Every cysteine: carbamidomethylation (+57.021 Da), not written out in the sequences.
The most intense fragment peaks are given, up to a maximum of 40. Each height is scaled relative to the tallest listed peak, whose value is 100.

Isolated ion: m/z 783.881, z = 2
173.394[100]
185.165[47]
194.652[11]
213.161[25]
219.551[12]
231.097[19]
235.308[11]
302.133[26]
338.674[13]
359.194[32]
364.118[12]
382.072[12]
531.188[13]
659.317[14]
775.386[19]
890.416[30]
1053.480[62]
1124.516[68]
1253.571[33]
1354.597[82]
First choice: LVTEAYDTLSDPDK 0.99
Share of listed intensity explained: 60%; Source protein: Chaperone protein DnaJ (dnaJ2, A0A0D8FSR9); Protein positions: 47-60; Stretches of unproven order: L1-V2, T3-E4, T8-D11, P12-K14
Marked peaks:
173.394[100] (?)
185.165[47] (a2)
194.652[11] (?)
213.161[25] (b2)
219.551[12] (?)
231.097[19] (int. TE)
235.308[11] (?)
302.133[26] (?)
338.674[13] (?)
359.194[32] (y3)
364.118[12] (?)
382.072[12] (?)
531.188[13] (?)
659.317[14] (?)
775.386[19] (y7)
890.416[30] (y8)
1053.480[62] (y9)
1124.516[68] (y10)
1253.571[33] (?)
1354.597[82] (y12)

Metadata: The sample was obtained from Ferrimicrobium acidiphilum DSM 19497. The sample: run type: fraction series; strain: DSM 19497; material: cells; fraction: basic reverse phase fraction 06. Enzymatic digestion was performed using trypsin. Peptides were fragmented with HCD and the spectra were recorded on Orbitrap Fusion.